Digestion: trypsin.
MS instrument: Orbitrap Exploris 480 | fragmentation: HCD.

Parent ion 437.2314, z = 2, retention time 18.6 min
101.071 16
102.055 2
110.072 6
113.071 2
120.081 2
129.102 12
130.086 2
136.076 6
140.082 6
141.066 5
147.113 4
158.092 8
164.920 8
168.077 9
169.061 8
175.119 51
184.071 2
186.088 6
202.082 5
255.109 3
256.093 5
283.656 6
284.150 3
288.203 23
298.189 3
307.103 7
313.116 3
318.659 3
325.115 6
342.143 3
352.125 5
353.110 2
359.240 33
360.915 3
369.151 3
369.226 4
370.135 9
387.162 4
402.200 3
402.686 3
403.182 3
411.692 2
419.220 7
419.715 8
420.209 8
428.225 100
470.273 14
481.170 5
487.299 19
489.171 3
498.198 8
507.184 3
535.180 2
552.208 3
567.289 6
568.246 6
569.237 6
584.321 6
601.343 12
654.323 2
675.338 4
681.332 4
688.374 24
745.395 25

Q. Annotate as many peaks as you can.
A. 101.07 [a1]; 158.09 [a2]; 168.08 [b2-H2O]; 169.06 [b2-NH3]; 175.12 [y1]; 184.07 [int. SN-H2O]; 186.09 [b2]; 202.08 [int. SN]; 255.11 [b3-H2O]; 256.09 [b3-NH3]; 288.20 [y2]; 359.24 [y3]; 369.15 [b4-H2O]; 370.14 [b4-NH3]; 387.16 [b4]; 428.23 [p-H2O 2+]; 470.27 [y4-NH3]; 487.30 [y4]; 498.20 [b5-NH3]; 568.25 [b6-H2O]; 569.24 [b6-NH3]; 584.32 [y5-NH3]; 601.34 [y5]; 681.33 [b7-H2O]; 688.37 [y6]; 745.40 [y7]

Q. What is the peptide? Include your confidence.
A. QGSNQAIR
How sure: 99%

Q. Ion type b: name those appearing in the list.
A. b2 and b4.

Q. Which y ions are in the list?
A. y1, y2, y3, y4, y5, y6 and y7.

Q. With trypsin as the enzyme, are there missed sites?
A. None present.